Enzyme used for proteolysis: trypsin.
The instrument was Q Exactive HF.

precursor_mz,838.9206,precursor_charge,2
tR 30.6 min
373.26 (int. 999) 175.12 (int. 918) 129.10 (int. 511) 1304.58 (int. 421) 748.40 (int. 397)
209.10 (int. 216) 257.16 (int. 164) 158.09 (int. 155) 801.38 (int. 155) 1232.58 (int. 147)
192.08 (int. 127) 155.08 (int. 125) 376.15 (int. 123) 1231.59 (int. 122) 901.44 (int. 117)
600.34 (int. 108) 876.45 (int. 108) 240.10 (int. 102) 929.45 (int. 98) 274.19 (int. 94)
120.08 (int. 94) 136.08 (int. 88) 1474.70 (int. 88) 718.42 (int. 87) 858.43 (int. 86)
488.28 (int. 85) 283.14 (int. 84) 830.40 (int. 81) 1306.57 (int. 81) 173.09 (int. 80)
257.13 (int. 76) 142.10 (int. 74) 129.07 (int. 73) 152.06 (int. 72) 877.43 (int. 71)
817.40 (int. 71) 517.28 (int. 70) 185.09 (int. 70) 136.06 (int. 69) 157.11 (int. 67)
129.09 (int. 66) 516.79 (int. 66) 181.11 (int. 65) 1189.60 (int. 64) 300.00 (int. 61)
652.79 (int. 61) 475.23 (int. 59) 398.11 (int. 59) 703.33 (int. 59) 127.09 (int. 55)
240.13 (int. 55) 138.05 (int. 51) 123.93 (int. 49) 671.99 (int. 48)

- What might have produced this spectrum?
  ATQQSERQPYDVVR
Match confidence: 0.99

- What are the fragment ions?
  136.08: imm. Y; 155.08: b2-H2O; 157.11: y1-H2O; 158.09: y1-NH3; 173.09: b2; 175.12: y1; 257.13: int QQ; 257.16: y2-NH3; 274.19: y2; 283.14: b3-H2O; 373.26: y3; 376.15: int PYD; 488.28: y4; 516.79: y8++; 652.79: b11++; 748.40: y6; 801.38: b7; 830.40: precursor-NH3++; 876.45: y7; 929.45: b8; 1231.59: y10-NH3; 1304.58: b11

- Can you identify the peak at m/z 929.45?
  The peak at m/z 929.45 belongs to b8, i.e. the first 8 residues (ATQQSERQ), charge 1+.

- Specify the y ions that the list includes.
  y1, y2, y3, y4, y6, y7 and y8.

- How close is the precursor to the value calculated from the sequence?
  Referenced to the computed m/z of 838.9212, the error is -0.7 ppm.